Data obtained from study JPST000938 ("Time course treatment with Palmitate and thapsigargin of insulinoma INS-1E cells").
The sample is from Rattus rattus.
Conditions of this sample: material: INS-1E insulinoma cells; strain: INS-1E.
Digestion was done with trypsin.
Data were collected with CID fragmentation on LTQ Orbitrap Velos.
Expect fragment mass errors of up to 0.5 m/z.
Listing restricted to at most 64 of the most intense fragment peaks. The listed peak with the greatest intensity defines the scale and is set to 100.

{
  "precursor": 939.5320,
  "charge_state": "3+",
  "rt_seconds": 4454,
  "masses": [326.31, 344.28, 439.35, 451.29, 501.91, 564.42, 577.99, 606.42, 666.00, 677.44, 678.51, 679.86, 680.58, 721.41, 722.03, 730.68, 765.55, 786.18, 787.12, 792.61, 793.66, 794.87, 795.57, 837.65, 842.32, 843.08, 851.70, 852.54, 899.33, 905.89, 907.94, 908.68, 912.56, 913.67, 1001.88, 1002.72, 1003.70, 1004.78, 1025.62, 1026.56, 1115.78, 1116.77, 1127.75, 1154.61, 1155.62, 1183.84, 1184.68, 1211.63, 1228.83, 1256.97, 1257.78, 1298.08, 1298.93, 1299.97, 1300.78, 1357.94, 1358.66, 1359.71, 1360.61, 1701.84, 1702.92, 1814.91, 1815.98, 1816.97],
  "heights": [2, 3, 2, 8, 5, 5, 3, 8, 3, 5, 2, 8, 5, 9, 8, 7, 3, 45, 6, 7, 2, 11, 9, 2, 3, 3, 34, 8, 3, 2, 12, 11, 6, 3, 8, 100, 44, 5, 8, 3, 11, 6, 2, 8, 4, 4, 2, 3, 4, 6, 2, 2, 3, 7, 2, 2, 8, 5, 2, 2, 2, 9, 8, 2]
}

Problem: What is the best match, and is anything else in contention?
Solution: (itraq8)-QM(ox)NAFLEGFTELLPIDLIK(itraq8) 0.90

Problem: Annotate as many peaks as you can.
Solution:
451.29 y1
564.42 y2
792.61 y4
1002.72 y6
501.91 y6 2+
1115.78 y7
1228.83 y8
1357.94 y9
765.55 b4
912.56 b5
1025.62 b6
1154.61 b7
1211.63 b8
1358.66 b9
1701.84 b12
851.70 b12 2+
1814.91 b13
907.94 b13 2+
786.18 b11-H2O 2+
679.86 b9 2+ or y9 2+
794.87 b11 2+ or y11-H2O 2+
793.66 y4 M+1
913.67 b5 M+1
1003.70 y6 M+1
1116.77 y7 M+1
1155.62 b7 M+1
1359.71 b9 M+1
1702.92 b12 M+1
1815.98 b13 M+1

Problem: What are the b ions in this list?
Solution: b4, b5, b6, b7, b8, b9, b12 and b13.

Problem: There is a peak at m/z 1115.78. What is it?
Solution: Ion y7 is the peak at m/z 1115.78: the last 7 residues (LPIDLIK), charge 1+.

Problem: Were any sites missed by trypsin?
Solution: There are none.